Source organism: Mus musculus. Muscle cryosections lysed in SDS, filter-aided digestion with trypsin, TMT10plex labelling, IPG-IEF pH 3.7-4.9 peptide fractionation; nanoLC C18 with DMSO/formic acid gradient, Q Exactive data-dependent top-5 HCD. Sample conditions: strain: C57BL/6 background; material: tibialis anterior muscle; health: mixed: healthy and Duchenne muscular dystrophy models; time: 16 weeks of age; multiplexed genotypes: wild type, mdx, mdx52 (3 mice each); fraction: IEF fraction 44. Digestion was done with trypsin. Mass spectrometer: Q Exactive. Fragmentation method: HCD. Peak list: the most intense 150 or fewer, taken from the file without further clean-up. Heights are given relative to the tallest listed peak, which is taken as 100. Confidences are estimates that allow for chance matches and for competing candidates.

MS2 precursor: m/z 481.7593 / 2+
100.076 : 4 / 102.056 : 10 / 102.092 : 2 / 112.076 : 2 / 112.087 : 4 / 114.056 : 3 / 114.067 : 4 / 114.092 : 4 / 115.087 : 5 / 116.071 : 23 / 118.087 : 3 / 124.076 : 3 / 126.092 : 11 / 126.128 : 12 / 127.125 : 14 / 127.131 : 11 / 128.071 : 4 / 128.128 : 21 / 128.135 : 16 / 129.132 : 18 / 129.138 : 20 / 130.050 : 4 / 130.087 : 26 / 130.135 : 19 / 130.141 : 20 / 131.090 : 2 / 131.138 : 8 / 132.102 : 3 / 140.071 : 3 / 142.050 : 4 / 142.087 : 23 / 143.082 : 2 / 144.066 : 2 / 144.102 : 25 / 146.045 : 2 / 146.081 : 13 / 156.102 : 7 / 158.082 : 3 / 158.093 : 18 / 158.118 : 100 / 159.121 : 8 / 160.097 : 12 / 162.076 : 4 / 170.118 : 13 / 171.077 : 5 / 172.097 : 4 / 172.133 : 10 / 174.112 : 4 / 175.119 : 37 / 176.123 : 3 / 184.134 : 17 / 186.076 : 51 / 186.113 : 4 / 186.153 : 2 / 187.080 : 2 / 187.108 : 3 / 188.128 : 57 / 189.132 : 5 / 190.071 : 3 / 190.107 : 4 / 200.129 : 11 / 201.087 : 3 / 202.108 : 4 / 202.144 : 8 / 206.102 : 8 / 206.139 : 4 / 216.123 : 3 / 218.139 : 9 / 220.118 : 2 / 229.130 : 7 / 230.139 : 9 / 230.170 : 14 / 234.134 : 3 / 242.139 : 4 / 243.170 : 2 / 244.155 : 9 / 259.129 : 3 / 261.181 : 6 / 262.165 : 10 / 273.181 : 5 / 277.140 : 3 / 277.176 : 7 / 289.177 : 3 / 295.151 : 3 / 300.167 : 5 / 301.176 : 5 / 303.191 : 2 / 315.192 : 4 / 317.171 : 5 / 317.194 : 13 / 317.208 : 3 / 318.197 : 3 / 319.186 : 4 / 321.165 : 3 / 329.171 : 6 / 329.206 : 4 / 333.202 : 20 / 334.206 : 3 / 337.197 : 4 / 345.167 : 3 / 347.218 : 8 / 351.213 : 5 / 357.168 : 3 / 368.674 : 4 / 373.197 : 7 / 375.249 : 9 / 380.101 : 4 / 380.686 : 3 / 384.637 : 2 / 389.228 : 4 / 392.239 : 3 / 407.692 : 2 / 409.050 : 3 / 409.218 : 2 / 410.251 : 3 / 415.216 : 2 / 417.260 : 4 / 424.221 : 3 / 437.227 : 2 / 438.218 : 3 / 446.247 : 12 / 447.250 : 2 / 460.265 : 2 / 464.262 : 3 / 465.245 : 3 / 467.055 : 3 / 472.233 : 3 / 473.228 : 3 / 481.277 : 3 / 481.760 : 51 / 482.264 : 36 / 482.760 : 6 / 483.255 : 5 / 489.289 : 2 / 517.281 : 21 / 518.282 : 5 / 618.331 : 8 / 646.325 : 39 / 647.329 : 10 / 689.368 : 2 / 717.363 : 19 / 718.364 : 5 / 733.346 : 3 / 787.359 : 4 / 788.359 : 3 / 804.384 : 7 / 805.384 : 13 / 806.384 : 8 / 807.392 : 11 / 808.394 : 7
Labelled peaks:
y1 +R 175.119
y3 +AA 317.194
b2 +[TMT6plex]-SE 446.247
b3 +A 517.281
b4 +E 646.325
b5 +A 717.363
y1-NH3 158.093
y2-NH3 229.130
y3-NH3 300.167
a3 489.289
a4 618.331
a5 689.368
precursor 2+ 481.760
imm(E) 102.056
imm(R-NH3) 112.087
intact tag 230.170
tag reporter 126.128
tag reporter 127.125
tag reporter 127.131
tag reporter 128.128
tag reporter 128.135
tag reporter 129.132
tag reporter 129.138
tag reporter 130.135
tag reporter 130.141
tag reporter 131.138
y1 M+1 176.123
y3 M+1 318.197
b2 M+1 447.250
precursor 2+ M+1 482.264
b3 M+1 518.282
b4 M+1 647.329
b5 M+1 718.364
What it could be:
1. [TMT6plex]-SEAEAAR: confident
Modified residues: a TMT 6/10/11-plex tag on the N-terminus; Formula: C36[13C]4H68N11[15N]O15; Matched intensity: 36%; Bonds covered: 5 of 6; Source protein: Plectin (Plec, Q9QXS1); Position in protein: 2226-2232; Taxon: Mus musculus; Precursor neutral mass: 961.504 Da; Order taken from the database: S1-E2